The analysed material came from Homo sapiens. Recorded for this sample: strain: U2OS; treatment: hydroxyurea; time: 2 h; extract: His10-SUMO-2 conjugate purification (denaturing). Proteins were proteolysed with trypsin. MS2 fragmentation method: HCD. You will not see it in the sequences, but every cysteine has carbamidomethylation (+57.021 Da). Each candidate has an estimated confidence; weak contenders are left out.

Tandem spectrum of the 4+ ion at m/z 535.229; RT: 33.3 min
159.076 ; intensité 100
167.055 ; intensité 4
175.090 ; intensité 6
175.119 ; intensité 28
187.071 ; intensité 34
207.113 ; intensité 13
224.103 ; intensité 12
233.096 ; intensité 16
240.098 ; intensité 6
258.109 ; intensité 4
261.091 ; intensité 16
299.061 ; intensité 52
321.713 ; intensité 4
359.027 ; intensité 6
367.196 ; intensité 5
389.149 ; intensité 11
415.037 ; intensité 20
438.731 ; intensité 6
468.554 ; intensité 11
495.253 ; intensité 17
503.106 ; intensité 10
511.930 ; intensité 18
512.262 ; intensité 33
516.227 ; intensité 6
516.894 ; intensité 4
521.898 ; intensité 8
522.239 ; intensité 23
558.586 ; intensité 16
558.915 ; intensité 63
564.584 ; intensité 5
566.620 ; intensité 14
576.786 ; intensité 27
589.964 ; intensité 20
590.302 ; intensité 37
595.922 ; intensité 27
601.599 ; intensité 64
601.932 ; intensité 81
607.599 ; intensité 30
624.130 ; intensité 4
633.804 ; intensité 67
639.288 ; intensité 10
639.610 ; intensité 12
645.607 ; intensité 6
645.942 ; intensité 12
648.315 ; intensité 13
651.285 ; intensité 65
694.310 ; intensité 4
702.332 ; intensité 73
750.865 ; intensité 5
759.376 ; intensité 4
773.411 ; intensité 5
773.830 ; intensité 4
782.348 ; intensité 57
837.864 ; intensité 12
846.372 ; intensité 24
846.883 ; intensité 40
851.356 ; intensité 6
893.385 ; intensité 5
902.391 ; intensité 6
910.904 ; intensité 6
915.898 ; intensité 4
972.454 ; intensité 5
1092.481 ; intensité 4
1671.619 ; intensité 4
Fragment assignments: 175.119 -> y1; 648.315 -> y5; 495.253 -> y8²⁺; 576.786 -> y9²⁺; 633.804 -> y10²⁺; 702.332 -> y11²⁺; 468.554 -> y11³⁺; 782.348 -> y12²⁺; 521.898 -> y12³⁺; 846.372 -> y13²⁺; 564.584 -> y13³⁺; 910.904 -> y14²⁺; 607.599 -> y14³⁺; 651.285 -> y15³⁺; 187.071 -> b2; 972.454 -> y8-NH3; 773.830 -> y12-NH3²⁺; 837.864 -> y13-NH3²⁺; 902.391 -> y14-NH3²⁺; 159.076 -> a2; 233.096 -> internal ME-CO; 240.098 -> internal EQ-H2O; 258.109 -> internal EQ; 261.091 -> internal ME; 389.149 -> internal MEQ
What it could be: {"DAMEQCHNYNARLCAER": "99%"}
Modifications: only the fixed ones
Molecular formula: C84H132N30O30S3
Monoisotopic mass: 2136.8888 Da
Share of listed intensity explained: 49%
Cleavages seen: 10 of 16
From protein: Zinc finger protein ubi-d4 (DPF2, Q92785)
Position in protein: 19-35
Species: Homo sapiens
Observed mass: 2136.887 Da
Stretches of unproven order: D1-A2, N10-R12, L13-E16